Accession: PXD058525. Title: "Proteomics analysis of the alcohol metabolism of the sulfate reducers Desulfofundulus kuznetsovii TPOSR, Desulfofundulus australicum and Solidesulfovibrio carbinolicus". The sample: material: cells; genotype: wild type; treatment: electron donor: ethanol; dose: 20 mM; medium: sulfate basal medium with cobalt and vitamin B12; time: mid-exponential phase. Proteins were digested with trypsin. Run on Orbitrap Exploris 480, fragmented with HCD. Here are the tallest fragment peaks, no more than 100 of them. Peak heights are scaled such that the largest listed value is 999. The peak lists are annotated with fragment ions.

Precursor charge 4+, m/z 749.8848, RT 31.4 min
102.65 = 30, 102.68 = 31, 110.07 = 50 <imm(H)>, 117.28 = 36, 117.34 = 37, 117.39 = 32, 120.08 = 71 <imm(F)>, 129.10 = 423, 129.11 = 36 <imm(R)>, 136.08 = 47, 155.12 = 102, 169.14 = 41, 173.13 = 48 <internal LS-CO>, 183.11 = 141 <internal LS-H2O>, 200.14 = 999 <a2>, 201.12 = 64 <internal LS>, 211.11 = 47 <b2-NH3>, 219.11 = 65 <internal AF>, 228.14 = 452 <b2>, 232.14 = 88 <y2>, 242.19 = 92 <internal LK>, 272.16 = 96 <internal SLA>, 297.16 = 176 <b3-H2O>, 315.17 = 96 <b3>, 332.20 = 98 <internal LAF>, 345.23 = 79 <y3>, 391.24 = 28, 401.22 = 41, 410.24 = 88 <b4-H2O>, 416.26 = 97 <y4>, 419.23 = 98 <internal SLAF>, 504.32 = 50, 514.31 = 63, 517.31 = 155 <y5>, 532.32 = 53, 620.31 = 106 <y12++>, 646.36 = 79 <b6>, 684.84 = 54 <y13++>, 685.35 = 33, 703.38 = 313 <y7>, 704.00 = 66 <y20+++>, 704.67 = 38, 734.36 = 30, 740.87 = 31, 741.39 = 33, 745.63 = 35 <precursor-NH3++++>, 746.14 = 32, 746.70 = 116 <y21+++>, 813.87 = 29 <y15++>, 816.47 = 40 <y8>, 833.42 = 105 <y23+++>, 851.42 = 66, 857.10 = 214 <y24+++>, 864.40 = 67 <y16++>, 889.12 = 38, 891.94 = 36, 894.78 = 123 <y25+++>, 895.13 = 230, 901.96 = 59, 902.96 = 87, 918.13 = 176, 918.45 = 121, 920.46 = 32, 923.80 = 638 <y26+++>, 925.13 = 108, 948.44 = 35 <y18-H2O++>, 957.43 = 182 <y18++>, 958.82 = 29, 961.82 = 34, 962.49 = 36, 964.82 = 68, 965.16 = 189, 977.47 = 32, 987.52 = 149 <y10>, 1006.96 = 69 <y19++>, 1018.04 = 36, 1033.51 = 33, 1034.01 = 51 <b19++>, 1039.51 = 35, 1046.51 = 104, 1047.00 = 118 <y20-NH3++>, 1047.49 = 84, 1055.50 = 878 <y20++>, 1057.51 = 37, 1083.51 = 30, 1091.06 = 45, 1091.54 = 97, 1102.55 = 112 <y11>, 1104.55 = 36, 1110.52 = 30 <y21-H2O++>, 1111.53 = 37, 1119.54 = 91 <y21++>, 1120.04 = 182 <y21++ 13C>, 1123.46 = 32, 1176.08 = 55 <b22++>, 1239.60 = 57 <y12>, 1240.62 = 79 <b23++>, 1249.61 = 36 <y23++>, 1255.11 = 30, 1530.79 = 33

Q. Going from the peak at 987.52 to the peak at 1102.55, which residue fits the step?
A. Observed 115.03, residue mass 115.03, matched to aspartate (D).

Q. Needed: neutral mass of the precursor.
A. Take the m/z, subtract 1.00728, multiply what remains by 4, and you get 2995.510 Da.

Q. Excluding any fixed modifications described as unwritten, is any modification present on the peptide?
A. No, none.

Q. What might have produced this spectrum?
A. NLSLAFLKPVGETEEEHDGNIGETAIGR
ID confidence: 99%
Alternatives: n/a

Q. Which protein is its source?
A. Type I-E CRISPR-associated protein Cas7/Cse4/CasC (cas7e, A0A4P6HI18, Solidesulfovibrio carbinolicus), residues 319 to 346.

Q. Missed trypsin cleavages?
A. Missed sites: 0.

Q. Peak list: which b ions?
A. b2, b3, b6, b19, b22 and b23.

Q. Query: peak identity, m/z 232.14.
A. What appears at m/z 232.14 is y2, namely the last 2 residues (GR), charge 1+.